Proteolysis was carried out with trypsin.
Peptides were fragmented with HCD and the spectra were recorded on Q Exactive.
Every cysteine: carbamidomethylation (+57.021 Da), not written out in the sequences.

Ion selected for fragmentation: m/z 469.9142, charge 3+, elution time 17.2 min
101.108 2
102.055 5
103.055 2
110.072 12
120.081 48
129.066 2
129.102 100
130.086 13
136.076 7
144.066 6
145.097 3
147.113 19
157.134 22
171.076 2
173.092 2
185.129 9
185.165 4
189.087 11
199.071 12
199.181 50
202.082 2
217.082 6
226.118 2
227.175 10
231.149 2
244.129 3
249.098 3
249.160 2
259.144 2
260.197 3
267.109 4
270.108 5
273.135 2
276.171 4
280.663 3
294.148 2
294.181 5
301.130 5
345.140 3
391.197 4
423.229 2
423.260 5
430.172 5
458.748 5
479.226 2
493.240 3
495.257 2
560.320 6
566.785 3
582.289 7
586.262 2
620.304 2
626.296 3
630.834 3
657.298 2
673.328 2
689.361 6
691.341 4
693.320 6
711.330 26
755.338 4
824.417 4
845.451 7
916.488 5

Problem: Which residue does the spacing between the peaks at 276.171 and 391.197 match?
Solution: They sit 115.026 apart, and that matches aspartate (D) (residue mass 115.027).

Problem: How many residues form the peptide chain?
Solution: It has 12 residues.

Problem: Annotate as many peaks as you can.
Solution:
147.113  y1
260.197  y2
423.260  y3
560.320  y4
280.663  y4^2
689.361  y5
845.451  y7
423.229  y7^2
916.488  y8
458.748  y8^2
566.785  y10^2
630.834  y11^2
276.171  b2
391.197  b3
620.304  b6
493.240  b9^2
129.102  y1-H2O
130.086  y1-NH3
259.144  b2-NH3
345.140  internal DTAG
430.172  internal EHY
101.108  imm. K
102.055  imm. E
110.072  imm. H
120.081  imm. F
136.076  imm. Y

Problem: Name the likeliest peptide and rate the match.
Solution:
#1 FKDTAGVEHYIK (near certain, 99%)

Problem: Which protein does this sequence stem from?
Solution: 2',3'-cyclic-nucleotide 2'-phosphodiesterase/3'-nucleotidase (cpdB, B6ELP1), residues 175 to 186.

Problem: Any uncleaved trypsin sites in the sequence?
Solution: Total missed: 1 (after K2).

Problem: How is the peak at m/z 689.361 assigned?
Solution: The m/z 689.361 peak is y5, meaning the last 5 residues (EHYIK), charge 1+.

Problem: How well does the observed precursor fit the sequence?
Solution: Using the theoretical m/z of 469.9137, one obtains an error of +1.0 ppm.